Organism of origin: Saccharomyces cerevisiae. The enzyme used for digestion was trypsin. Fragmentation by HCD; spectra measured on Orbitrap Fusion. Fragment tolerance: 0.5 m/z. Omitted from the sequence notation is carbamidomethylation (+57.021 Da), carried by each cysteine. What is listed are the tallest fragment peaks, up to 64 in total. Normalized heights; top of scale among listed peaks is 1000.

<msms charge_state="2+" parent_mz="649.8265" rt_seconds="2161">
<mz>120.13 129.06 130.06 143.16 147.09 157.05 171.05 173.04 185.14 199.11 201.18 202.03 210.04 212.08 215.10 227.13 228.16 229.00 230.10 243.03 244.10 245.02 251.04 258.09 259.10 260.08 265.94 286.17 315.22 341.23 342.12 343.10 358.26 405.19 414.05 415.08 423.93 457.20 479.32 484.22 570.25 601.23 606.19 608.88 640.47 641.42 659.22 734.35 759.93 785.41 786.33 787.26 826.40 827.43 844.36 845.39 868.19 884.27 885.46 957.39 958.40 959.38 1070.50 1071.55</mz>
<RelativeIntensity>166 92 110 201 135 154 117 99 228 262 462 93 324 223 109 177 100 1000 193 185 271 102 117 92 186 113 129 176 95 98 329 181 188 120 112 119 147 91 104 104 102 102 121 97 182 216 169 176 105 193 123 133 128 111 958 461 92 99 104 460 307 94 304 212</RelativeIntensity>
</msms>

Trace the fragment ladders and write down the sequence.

The precursor, m/z 649.8265 with charge state 2+, has neutral mass 1297.638 Da.

y series, C-terminal residue first, counted from water plus a proton (19.018):
y ion 185.14: +166.12 = a gap that this step does not resolve
y ion 286.17: +101.03 = T
y ion 415.08: +128.91 = E
y ion 659.22: +244.14 = a gap (could be D + E, or F + P, or L/I + M, or M(+15.99) + P, in either order)
y ion 787.26: +128.04 = K/Q
y ion 844.36: +57.10 = G
y ion 957.39: +113.03 = L/I
y ion 1070.50: +113.11 = L/I
The last y ion falls 228.15 short of MH+, which corresponds to a gap (could be D + L/I, or E + V, or M + P, or N + N, in either order)

We read the b series from the N-terminus, starting from a proton (1.007):
b2 229.00: +227.99 = a gap (could be D + L/I, or E + V, or M + P, or N + N, in either order)
b3 342.12: +113.12 = L/I

So far the sequence reads <227.99>LLG(K/Q)<244.14>ET<166.12>, with masses in place of the unread parts. L is written for L/I.

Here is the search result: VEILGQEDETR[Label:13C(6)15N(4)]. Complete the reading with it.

Gap 227.99 -> VE (228.111)
Gap 244.14 -> ED (244.070)
Gap 166.12 -> R[Label:13C(6)15N(4)] (166.109)
Calculated mass 1297.639 Da; observed 1297.638 Da.

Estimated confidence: confident
Fragment annotation: {"y(1)+": 185.14, "a(2)+": 201.18, "b(2)+": 229.00, "y(2)+": 286.17, "b(3)+": 342.12, "y(3)+": 415.08, "y(8)++": 479.32, "y(5)+": 659.22, "y(6)+": 787.26, "y(7)+": 844.36, "y(7)+ isotope": 845.39, "y(8)+": 957.39, "y(8)+ isotope": 958.40, "y(9)+": 1070.50, "y(9)+ isotope": 1071.55}